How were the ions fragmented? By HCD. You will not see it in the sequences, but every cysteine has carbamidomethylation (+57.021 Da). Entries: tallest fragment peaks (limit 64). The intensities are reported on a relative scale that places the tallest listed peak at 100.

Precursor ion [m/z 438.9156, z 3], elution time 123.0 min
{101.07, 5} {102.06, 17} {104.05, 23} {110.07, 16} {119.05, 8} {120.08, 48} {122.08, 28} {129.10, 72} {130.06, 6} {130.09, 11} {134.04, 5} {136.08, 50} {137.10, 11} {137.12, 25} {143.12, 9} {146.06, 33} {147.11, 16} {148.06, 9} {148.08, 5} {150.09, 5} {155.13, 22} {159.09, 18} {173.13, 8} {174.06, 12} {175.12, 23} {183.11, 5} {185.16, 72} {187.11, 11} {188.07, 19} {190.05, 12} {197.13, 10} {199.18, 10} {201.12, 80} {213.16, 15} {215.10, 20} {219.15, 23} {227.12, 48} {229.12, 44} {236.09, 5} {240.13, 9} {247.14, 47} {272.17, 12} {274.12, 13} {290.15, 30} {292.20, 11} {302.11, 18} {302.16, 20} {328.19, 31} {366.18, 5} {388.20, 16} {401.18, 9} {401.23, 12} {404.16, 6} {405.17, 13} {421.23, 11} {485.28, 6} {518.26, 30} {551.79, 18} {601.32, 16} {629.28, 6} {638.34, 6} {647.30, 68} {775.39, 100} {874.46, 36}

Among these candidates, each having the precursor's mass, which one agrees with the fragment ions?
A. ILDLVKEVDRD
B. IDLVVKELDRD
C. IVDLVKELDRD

C: IVDLVKELDRD. Count of matched b and y ions: 4 for A, 10 for B and 12 for C.

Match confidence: 0.99
Explained peaks: 102.06 = E immonium; 134.04 = y1; 185.16 = a2; 213.16 = b2; 290.15 = y2; 328.19 = b3; 388.20 = y6^2+; 405.17 = y3; 518.26 = y4; 551.79 = y9^2+; 601.32 = y10^2+; 629.28 = y5-H2O; 647.30 = y5; 775.39 = y6; 874.46 = y7